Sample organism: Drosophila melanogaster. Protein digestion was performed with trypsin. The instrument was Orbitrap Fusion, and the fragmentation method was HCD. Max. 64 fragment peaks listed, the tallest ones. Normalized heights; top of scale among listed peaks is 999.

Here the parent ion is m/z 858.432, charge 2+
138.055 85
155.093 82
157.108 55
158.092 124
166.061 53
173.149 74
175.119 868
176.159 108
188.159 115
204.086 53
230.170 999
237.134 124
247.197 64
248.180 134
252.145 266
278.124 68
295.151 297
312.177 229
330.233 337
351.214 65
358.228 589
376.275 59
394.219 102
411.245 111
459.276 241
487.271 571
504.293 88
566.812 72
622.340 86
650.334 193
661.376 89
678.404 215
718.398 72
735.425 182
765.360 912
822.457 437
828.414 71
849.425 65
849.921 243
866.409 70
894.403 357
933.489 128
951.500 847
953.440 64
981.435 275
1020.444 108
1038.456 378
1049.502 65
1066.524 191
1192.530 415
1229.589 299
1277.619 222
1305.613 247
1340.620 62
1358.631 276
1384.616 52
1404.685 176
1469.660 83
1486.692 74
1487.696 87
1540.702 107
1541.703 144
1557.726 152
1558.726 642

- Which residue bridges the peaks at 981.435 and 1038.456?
  Gap of 57.021 observed, consistent with residue mass 57.021 for glycine (G).

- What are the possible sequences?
  (tmt)-QEYDESGPGIVHR (confidence 0.99)

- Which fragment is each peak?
  157.108 [y1-H2O] | 158.092 [y1-NH3] | 175.119 [y1] | 230.170 [tag ion] | 237.134 [internal-VH] | 295.151 [y2-NH3] | 312.177 [y2] | 330.233 [a1] | 358.228 [b1] | 394.219 [y3-NH3] | 411.245 [y3] | 459.276 [a2] | 487.271 [b2] | 504.293 [internal-PGIVH] | 622.340 [a3] | 650.334 [b3] | 661.376 [y6-NH3] | 678.404 [y6] | 718.398 [y7-NH3] | 735.425 [y7] | 765.360 [b4] | 822.457 [y8] | 849.425 [prec-H2O++] | 849.921 [prec-NH3++] | 866.409 [a5] | 894.403 [b5] | 933.489 [y9-H2O] | 951.500 [y9] | 953.440 [a6] | 981.435 [b6] | 1020.444 [b7-H2O] | 1038.456 [b7] | 1049.502 [y10-NH3] | 1066.524 [y10] | 1192.530 [b9] | 1229.589 [y11] | 1277.619 [a10] | 1305.613 [b10] | 1340.620 [y12-H2O] | 1358.631 [y12] | 1404.685 [b11]

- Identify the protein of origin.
  Actin-87E (Act87E, P10981), residues 361 to 373; it is shared, with other genes numbering 2.